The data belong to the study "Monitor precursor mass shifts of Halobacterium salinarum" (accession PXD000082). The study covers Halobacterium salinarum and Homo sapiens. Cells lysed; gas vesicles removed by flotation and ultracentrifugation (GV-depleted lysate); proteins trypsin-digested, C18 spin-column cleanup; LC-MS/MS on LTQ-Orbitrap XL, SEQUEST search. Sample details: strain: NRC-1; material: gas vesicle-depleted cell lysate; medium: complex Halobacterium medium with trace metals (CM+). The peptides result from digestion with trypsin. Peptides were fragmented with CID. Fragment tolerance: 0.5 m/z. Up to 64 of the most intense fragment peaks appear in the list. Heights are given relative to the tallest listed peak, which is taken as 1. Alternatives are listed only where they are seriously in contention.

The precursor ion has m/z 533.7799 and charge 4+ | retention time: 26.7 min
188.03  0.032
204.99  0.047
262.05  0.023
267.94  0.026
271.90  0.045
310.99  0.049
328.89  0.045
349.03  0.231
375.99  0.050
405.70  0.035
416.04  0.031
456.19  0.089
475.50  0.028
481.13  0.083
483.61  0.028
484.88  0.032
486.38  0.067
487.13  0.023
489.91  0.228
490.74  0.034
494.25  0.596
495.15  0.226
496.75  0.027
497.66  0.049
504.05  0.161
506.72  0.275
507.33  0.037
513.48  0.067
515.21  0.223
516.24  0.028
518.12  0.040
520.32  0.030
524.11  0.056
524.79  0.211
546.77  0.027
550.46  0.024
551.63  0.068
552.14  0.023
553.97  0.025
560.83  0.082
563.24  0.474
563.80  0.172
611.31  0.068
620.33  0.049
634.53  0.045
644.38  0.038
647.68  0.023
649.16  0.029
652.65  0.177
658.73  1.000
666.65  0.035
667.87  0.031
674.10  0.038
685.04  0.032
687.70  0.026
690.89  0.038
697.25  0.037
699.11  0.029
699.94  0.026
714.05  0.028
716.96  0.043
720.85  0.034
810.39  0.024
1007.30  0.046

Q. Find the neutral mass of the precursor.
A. 2131.090 Da, from (m/z − 1.00728) × 4.

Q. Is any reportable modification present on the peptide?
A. No, none to report.

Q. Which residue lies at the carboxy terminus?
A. It is lysine (K).

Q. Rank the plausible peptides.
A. ASPLHDADSIITTPHLGASTK, firm, 99%

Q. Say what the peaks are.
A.
- y9²⁺, 456.19
- y14³⁺, 481.13
- b10²⁺, 504.05
- y10²⁺, 506.72
- b11²⁺, 560.83
- y11²⁺, 563.24
- y19³⁺, 658.73
- y14²⁺, 720.85
- y8, 810.39

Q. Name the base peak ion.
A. You are looking at y19³⁺ at m/z 658.73, which corresponds to the last 19 residues (PLHDADSIITTPHLGASTK), charge 3+.

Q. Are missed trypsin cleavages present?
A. None were missed.

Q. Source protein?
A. D-3-phosphoglycerate dehydrogenase (serA1, Q9HMR0, Halobacterium salinarum), residues 263 to 283.

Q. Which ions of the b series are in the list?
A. b10 and b11.